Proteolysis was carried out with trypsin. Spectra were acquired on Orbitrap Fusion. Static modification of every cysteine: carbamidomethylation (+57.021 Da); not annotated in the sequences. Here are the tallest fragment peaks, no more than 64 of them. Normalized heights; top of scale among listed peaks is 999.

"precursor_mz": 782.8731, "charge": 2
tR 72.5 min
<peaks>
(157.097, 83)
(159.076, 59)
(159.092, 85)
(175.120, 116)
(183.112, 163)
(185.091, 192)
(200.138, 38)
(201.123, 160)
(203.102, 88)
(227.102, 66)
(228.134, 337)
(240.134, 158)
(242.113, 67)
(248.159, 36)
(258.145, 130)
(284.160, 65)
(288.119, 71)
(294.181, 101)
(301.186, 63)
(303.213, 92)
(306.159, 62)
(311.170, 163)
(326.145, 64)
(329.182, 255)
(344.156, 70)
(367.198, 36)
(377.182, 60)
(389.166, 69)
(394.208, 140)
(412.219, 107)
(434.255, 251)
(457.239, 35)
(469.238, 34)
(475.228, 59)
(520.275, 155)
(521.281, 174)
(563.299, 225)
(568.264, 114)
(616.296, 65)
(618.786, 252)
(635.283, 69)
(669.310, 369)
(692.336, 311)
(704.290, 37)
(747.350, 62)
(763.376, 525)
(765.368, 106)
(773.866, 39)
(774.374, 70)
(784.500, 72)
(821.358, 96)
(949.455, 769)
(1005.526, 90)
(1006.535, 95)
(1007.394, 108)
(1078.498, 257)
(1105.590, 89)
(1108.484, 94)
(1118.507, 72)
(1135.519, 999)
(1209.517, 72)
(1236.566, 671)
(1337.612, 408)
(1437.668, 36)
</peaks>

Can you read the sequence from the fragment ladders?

The neutral mass of the precursor (m/z 782.8731, 2+) is 1563.732 Da.

From the C-terminus, the y series, with water plus one proton (19.018) as its origin:
y2 303.213: +284.195 = perhaps K + R (order unknown)
y3 434.255: +131.042 = M
y4 563.299: +129.044 = E
y5 692.336: +129.037 = E
y6 763.376: +71.040 = A
y7 949.455: +186.079 = W
y8 1078.498: +129.043 = E
y9 1135.519: +57.021 = G
y10 1236.566: +101.047 = T
y11 1337.612: +101.046 = T
The gap from the last y ion to the whole peptide (MH+) is 227.13, which corresponds to perhaps A + R, or L/I + N, or Q + V (order unknown)

b-ion series, N-terminus onward, starting at 1.007 (a proton):
b ion 228.134: +227.127 = perhaps A + R, or L/I + N, or Q + V (order unknown)
b ion 329.182: +101.048 = T
b ion 616.296: +287.114 = perhaps T + W (order unknown)

Reading, N- to C-terminus: [gap 227.127]TTGEWAEEM[gap 284.195] (unresolved stretches are given as masses).

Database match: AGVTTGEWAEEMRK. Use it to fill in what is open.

227.127 = AGV (calculated 227.127)
284.195 = RK (calculated 284.196)
Peptide mass: 1563.735 Da (calculated).

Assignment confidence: high, 99%
Ions assigned: 303.213 (y2), 434.255 (y3), 563.299 (y4), 692.336 (y5), 763.376 (y6), 949.455 (y7), 475.228 (y7++), 1078.498 (y8), 1135.519 (y9), 568.264 (y9++), 1236.566 (y10), 618.786 (y10++), 1337.612 (y11), 669.310 (y11++), 747.350 (y13++), 228.134 (b3), 329.182 (b4), 616.296 (b7), 311.170 (b4-H2O), 412.219 (b5-H2O), 469.238 (b6-H2O), 200.138 (a3), 301.186 (a4), 773.866 (p-H2O++), 157.097 (internal GV), 159.076 (internal TG), 183.112 (internal VT-H2O), 185.091 (internal TT-H2O), 201.123 (internal VT), 203.102 (internal TT), 240.134 (internal GVT-H2O), 258.145 (internal GVT), 288.119 (internal TGE), 389.166 (internal TTGE), 159.092 (imm W), 774.374 (p-H2O++ iso1)